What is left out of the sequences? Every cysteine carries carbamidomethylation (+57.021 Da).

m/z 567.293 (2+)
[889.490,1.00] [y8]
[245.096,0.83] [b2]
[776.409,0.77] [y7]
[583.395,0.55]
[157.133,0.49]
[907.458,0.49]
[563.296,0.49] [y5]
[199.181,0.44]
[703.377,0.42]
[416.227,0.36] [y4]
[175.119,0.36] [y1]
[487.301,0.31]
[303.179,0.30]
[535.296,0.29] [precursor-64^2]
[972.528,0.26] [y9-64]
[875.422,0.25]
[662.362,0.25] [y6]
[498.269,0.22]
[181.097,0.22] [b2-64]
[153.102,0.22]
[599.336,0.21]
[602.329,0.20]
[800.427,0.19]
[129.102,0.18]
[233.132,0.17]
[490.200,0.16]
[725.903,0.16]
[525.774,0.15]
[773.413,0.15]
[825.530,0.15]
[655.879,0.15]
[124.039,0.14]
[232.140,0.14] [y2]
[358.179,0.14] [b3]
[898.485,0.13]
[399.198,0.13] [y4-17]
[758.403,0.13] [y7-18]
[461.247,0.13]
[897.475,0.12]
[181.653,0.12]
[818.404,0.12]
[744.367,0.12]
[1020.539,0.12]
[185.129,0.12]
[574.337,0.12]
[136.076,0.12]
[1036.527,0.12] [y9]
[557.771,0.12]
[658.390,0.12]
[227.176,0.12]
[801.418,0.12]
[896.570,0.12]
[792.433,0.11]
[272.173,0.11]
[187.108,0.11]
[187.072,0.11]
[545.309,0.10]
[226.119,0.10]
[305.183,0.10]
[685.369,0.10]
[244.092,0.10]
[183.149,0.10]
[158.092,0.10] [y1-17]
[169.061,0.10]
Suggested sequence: PM(ox)INVFPSGR
Certainty: 0.99
Formula: C50H80N14O14S; Share of listed intensity explained: 39%; Cleavages seen: 8 of 9; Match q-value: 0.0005; Organism: Mycobacterium tuberculosis; Measured neutral mass: 1132.571 Da

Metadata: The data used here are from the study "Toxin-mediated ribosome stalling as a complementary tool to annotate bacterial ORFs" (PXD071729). The analysed material came from Mycobacterium tuberculosis H37Rv. Digested with trypsin. Instrument of acquisition: Orbitrap Eclipse.